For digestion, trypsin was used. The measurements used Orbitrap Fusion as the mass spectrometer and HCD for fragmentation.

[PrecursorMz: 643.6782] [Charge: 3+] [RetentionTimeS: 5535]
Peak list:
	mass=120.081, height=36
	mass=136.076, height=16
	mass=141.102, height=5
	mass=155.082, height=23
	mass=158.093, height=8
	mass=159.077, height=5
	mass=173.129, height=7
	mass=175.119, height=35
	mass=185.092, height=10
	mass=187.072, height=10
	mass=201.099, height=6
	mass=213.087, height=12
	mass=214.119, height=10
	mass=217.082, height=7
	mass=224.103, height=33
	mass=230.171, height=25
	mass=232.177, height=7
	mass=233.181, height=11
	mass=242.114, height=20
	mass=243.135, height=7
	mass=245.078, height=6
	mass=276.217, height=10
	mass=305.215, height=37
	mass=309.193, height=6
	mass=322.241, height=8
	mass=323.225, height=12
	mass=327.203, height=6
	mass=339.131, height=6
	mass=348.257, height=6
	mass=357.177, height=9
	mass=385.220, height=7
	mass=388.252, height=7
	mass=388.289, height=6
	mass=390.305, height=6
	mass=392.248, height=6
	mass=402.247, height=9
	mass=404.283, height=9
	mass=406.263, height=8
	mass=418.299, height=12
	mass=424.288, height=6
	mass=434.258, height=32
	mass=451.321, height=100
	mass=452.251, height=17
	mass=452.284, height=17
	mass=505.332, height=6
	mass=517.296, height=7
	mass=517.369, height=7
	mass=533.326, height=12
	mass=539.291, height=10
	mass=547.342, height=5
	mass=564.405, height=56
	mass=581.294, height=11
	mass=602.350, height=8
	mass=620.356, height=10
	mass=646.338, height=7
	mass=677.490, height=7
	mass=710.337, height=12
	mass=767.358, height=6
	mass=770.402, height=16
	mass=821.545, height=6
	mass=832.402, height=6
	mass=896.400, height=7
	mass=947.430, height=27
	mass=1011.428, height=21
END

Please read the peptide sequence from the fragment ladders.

The precursor at m/z 643.6782, charge 3+, has a neutral mass of 1928.013 Da.

y ions in order from the C-terminus, measured from water plus a proton (19.018):
y1 451.321: +432.303 = K(+304.21)
y2 564.405: +113.084 = L/I
y3 677.490: +113.085 = L/I
y5 821.545: +144.055 = a gap that could be G + S
Subtracting the last y ion from MH+: 1107.48 = an unresolved gap

b series from the N-terminal end, starting value H+ (1.007):
b1 452.251: +451.244 = M(+15.99) with the terminal +304.21
b2 581.294: +129.043 = E
b3 710.337: +129.043 = E
b4 767.358: +57.021 = G
b5 896.400: +129.042 = E
b6 1011.428: +115.028 = D

The complement of y 821.545 lies 97.05 from b 1011.428: P

Reading, N- to C-terminus: (tmtpro)-M(ox)EEGEDP(144.055 Da)LLK(tmtpro) (unresolved stretches are given as masses). L is written for L/I.

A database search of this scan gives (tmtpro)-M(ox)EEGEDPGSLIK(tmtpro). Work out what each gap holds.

- GS: calculated 144.053, observed 144.055
The whole peptide comes to 1928.006 Da, against 1928.013 measured.

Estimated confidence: almost certain, 99%
Annotation:
y1	451.321
y2	564.405
intact tag	305.215
int. PGS-H2O	224.103
b6-CH4SO	947.430
b6	1011.428
int. PGS	242.114
b1	452.251
b3	710.337
b2	581.294
b2-CH4SO	517.296
y3	677.490
b5	896.400
b3-CH4SO	646.338
b5-CH4SO	832.402
b4	767.358
y5	821.545